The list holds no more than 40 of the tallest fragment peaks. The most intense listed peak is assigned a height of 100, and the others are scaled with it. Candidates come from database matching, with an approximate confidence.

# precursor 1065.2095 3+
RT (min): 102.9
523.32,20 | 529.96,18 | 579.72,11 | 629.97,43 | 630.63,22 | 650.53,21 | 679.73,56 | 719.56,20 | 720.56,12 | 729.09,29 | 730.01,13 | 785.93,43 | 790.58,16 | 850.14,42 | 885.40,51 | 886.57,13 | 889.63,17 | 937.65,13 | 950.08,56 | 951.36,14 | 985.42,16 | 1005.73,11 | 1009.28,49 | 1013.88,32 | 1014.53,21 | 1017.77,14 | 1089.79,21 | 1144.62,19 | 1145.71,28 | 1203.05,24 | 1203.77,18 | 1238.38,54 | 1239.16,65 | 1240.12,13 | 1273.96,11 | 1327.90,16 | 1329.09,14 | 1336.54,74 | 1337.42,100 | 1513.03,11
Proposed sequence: AVAGSHPVAVQC[+47.9847]QEAQLVVTVHRDLFGTGR [85%] / anything else [15%]
Modified residues: trioxidation on C12; Molecular formula: C136H221N43O44S; Calculated mass: 3192.6098 Da; Source protein: Zona pellucida sperm-binding protein 3 (ZP3, P79762); Residues: 47-76; Neutral mass: 3192.607 Da
Interpreted peaks:
523.32,20 "b6" | 529.96,18 "y9²⁺" | 579.72,11 "y10²⁺" | 629.97,43 "y11²⁺" | 630.63,22 "none" | 650.53,21 "y6" | 679.73,56 "y12²⁺" | 719.56,20 "b8" | 720.56,12 "none" | 729.09,29 "y13²⁺" | 730.01,13 "none" | 785.93,43 "y14²⁺" | 790.58,16 "b9" | 850.14,42 "none" | 885.40,51 "y16²⁺" | 886.57,13 "none" | 889.63,17 "b10" | 937.65,13 "none" | 950.08,56 "none" | 951.36,14 "none" | 985.42,16 "none" | 1005.73,11 "none" | 1009.28,49 "none" | 1013.88,32 "y18²⁺" | 1014.53,21 "none" | 1017.77,14 "b11" | 1089.79,21 "none" | 1144.62,19 "none" | 1145.71,28 "none" | 1203.05,24 "y21²⁺" | 1203.77,18 "none" | 1238.38,54 "y22²⁺" | 1239.16,65 "none" | 1240.12,13 "none" | 1273.96,11 "none" | 1327.90,16 "none" | 1329.09,14 "none" | 1336.54,74 "y24²⁺" | 1337.42,100 "none" | 1513.03,11 "none"

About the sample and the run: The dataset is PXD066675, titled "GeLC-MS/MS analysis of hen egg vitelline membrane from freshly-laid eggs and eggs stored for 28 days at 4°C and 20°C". Sample source (organism): Gallus gallus. Sample details: strain: Lohmann Tradition laying hens; material: egg vitelline membrane; time: 28 days storage; treatment: storage at 4 °C. Enzymatic digestion was performed using trypsin. The experiment used LTQ Orbitrap Velos as its mass spectrometer. Low-resolution MS/MS; allow 0.5 m/z on fragment masses.